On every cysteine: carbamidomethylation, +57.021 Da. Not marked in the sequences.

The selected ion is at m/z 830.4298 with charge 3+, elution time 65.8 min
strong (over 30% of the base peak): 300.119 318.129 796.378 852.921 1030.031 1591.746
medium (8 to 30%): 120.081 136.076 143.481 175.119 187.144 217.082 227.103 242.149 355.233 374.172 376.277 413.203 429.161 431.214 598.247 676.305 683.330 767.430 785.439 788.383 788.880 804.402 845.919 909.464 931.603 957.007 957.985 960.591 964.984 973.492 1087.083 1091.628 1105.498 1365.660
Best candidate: TDTIIQLLPEFLYH(ox)LSNGNER (70%)
Precursor neutral mass: 2488.268 Da
Peak assignments:
120.081 → imm F
136.076 → imm Y
175.119 → y1
217.082 → b2
227.103 → int(PE)
242.149 → int(IQ)
300.119 → b3-H2O
318.129 → b3
355.233 → int(IIQ)
374.172 → int(PEF)
413.203 → b4-H2O
431.214 → b4
676.305 → y6
683.330 → y11++
767.430 → b7-H2O
785.439 → b7
796.378 → y13++
852.921 → y14++
909.464 → y15++
964.984 → y16-NH3++
973.492 → y16++
1030.031 → y17++
1105.498 → y9
1365.660 → y11
1591.746 → y13

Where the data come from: The sample under study is from Caenorhabditis elegans. Conditions of this sample: treatment: BS3 cross-linking; dose: 0.5 mM BS3; extract: in-gel trypsin digest of cross-linked bands. Digestion was done with trypsin. Run on Orbitrap Ascend.